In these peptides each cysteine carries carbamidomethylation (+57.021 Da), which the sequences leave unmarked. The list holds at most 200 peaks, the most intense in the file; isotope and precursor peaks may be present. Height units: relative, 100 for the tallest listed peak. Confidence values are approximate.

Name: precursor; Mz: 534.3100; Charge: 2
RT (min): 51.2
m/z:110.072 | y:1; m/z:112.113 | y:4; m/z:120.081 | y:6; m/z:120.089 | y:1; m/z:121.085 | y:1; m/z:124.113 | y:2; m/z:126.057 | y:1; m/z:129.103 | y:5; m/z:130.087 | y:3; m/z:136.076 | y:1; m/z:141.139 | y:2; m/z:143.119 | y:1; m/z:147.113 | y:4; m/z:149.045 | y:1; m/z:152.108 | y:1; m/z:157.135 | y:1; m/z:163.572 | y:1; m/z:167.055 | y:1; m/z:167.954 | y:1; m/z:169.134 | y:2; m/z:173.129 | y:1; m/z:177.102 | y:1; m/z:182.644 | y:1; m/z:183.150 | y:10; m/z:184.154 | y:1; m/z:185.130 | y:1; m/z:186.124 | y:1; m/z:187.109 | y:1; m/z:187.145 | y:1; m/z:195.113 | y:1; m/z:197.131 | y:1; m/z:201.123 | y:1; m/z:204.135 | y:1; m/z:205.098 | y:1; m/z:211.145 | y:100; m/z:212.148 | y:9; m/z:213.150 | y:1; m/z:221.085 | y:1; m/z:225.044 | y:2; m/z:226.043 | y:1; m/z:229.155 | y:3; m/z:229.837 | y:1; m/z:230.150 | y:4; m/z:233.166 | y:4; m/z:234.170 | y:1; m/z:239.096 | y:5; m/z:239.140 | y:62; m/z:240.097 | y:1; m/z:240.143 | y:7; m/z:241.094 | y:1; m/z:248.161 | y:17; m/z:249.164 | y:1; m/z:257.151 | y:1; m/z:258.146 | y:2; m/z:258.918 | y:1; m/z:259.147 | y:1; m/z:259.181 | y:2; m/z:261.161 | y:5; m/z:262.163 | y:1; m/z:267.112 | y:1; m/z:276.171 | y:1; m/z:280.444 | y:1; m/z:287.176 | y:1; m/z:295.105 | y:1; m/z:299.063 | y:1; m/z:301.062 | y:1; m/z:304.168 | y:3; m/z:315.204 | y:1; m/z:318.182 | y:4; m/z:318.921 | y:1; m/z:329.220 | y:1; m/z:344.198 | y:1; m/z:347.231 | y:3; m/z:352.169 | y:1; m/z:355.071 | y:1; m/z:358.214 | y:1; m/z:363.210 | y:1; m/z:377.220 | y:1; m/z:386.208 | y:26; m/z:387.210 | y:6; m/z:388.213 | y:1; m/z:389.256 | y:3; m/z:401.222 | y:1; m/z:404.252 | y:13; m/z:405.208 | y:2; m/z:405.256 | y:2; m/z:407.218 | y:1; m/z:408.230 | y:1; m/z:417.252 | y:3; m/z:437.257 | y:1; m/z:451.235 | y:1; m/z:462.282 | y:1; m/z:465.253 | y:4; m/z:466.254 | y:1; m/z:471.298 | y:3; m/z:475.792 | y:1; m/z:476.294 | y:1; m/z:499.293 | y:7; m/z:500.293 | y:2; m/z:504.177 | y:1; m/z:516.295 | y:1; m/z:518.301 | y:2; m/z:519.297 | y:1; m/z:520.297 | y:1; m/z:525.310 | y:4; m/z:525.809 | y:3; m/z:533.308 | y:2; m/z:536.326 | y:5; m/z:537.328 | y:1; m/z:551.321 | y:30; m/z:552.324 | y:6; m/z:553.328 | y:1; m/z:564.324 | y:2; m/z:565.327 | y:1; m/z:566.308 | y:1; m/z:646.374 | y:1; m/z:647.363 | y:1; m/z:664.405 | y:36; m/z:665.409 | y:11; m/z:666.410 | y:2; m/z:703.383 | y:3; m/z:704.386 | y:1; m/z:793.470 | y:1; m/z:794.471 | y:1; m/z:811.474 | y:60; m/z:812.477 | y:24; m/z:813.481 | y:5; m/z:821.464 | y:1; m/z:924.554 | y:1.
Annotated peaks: [(147.113, "y1"), (248.161, "y2"), (347.231, "y3"), (404.252, "y4"), (551.321, "y5"), (664.405, "y6"), (811.474, "y7"), (924.554, "y8"), (257.151, "b2"), (129.103, "y1-H2O"), (130.087, "y1-NH3"), (230.150, "y2-H2O"), (329.220, "y3-H2O"), (793.470, "y7-H2O"), (239.140, "b2-H2O"), (386.208, "b3-H2O"), (499.293, "b4-H2O"), (703.383, "b6-H2O"), (229.155, "a2"), (525.310, "precursor-H2O²⁺"), (173.129, "int. VT-CO"), (177.102, "int. FG-CO"), (201.123, "int. VT"), (205.098, "int. FG"), (233.166, "int. LF-CO"), (258.146, "int. GVT"), (261.161, "int. LF"), (304.168, "int. FGV"), (318.182, "int. LFG"), (408.230, "int. FLF"), (417.252, "int. LFGV"), (465.253, "int. FLFG"), (120.081, "immonium F"), (121.085, "immonium F isotope"), (234.170, "int. LF-CO isotope"), (240.143, "b2-H2O isotope"), (249.164, "y2 isotope"), (259.147, "int. GVT isotope"), (262.163, "int. LF isotope"), (387.210, "b3-H2O isotope"), (388.213, "b3-H2O 2nd isotope"), (405.256, "y4 isotope"), (466.254, "int. FLFG isotope"), (500.293, "b4-H2O isotope"), (525.809, "precursor-H2O²⁺ isotope"), (552.324, "y5 isotope"), (553.328, "y5 2nd isotope"), (665.409, "y6 isotope"), (666.410, "y6 2nd isotope"), (704.386, "b6-H2O isotope"), (794.471, "y7-H2O isotope"), (812.477, "y7 isotope"), (813.481, "y7 2nd isotope")]
Assignment: (ac)-TLFLFGVTK
Match confidence: weak
Competing matches: (ac)-TLFIFGVTK (weak)
Mass alone cannot separate the I and L versions.

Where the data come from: Origin (species): Homo sapiens. The proteins had been digested by trypsin. Fragmentation type: HCD.